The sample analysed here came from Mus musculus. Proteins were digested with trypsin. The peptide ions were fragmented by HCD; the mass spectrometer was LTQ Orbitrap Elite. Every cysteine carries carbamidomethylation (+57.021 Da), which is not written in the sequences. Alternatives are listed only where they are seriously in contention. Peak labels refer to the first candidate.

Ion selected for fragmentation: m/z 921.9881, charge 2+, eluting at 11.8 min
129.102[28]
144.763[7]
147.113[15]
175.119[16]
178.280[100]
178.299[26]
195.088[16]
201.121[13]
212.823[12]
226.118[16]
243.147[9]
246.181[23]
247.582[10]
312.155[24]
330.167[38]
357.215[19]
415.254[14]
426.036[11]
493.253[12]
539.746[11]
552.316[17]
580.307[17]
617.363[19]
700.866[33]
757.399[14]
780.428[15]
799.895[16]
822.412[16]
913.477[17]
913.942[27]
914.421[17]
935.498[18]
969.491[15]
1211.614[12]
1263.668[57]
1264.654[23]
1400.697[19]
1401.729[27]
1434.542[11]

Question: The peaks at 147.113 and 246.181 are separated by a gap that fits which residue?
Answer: The two peaks differ by 99.068; this matches valine (V), residue mass 99.068.

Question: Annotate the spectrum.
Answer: 1263.67: y(11)+, 330.17: b(3)+, 700.87: y(12)++, 129.10: y(1)-H2O+, 312.16: b(3)-H2O+, 246.18: y(2)+, 357.22: y(3)-H2O+, 617.36: y(5)+, 935.50: b(9)+, 913.48: prec-NH3++, 552.32: a(5)+, 580.31: b(5)+, 822.41: b(8)+, 780.43: y(6)+, 147.11: y(1)+

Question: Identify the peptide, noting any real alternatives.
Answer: LTDIHGNALQYNKEVK (confidence 0.99)

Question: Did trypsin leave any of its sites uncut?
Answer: 1 skipped, after K13.